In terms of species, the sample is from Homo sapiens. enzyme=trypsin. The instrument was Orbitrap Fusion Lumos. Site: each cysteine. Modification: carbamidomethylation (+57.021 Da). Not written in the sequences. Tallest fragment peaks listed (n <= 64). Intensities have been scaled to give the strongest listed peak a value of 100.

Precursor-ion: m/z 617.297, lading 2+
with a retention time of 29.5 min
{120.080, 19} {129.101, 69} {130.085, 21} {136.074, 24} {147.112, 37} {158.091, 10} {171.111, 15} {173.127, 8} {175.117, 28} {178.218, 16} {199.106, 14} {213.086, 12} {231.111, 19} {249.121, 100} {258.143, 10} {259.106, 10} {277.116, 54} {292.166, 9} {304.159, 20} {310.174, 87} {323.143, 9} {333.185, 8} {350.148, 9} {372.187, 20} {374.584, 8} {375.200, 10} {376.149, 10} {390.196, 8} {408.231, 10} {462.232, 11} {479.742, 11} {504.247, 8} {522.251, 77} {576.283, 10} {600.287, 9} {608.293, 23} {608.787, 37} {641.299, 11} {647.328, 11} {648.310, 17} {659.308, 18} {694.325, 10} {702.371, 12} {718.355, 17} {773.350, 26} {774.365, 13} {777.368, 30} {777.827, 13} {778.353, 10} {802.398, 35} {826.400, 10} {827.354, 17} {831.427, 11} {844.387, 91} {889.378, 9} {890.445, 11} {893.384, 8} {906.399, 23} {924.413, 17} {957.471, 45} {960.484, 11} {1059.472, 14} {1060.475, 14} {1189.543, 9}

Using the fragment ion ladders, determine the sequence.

For precursor m/z 617.297 and charge 2+: neutral mass 1232.579 Da.

Reading the y ions from the C-terminus, with water plus a proton (19.018) as the start:
y1 147.112: +128.094 = K
y2 310.174: +163.062 = Y
y4 522.251: +212.077 = a gap that could be D + P
y5 659.308: +137.057 = H
y6 773.350: +114.042 = N
y7 844.387: +71.037 = A
y8 957.471: +113.084 = L/I
Whole peptide (MH+) minus the last y ion: 276.12 = a gap that could be E + F

Beginning at a proton (1.007), read the b ions from the N-terminus:
b2 277.116: +276.109 = a gap that could be E + F
b3 390.196: +113.080 = L/I
b(n) 924.413: +534.217 = a stretch that the mass alone does not identify
Last b ion to whole peptide (MH+, less water): 291.16 = a gap that could be K + Y

What the steps support is <gap 276.109>LANH<gap 212.077>YK; they leave the rest open. L = Leu or Ile.

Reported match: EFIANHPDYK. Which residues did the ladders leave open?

276.109 = EF (calculated 276.111)
212.077 = PD (calculated 212.080)
The whole peptide comes to 1232.583 Da, against 1232.579 measured.

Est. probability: 0.99
Annotation:
m/z 120.080: immonium F
m/z 129.101: y1-H2O
m/z 130.085: y1-NH3
m/z 136.074: immonium Y
m/z 147.112: y1
m/z 213.086: PD internal
m/z 249.121: a2
m/z 259.106: b2-H2O
m/z 277.116: b2
m/z 310.174: y2
m/z 323.143: ANH internal
m/z 372.187: b3-H2O
m/z 376.149: PDY internal
m/z 390.196: b3
m/z 522.251: y4
m/z 608.293: precursor-H2O++
m/z 641.299: y5-H2O
m/z 659.308: y5
m/z 694.325: b6-H2O
m/z 773.350: y6
m/z 827.354: y7-NH3
m/z 844.387: y7
m/z 906.399: b8-H2O
m/z 924.413: b8
m/z 957.471: y8